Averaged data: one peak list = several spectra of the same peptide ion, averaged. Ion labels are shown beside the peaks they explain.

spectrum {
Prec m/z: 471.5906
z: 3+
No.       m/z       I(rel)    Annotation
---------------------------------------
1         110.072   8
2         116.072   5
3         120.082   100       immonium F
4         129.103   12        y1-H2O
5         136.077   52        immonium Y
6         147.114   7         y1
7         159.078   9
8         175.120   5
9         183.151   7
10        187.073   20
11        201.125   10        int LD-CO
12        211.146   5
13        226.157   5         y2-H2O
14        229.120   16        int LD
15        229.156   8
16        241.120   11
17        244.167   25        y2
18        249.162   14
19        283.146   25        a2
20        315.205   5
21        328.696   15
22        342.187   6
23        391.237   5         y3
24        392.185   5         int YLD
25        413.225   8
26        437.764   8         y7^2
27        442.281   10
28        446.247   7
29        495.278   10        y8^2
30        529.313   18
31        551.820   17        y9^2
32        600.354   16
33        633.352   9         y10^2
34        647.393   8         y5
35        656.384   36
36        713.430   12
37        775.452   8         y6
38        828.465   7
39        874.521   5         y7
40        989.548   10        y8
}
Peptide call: FYLDVQKQFPK [secure, 99%]
Mods: none
Molecular formula: C69H101N15O17
Monoisotopic mass: 1411.7500 Da
Matched intensity: 59%
Protein match: Protein YhgF (yhgF, P46837)
Organism: Escherichia coli
Order not fixed by the main ion series: K7-Q8

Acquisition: The specimen is from Escherichia coli. Fragment ions were generated by HCD.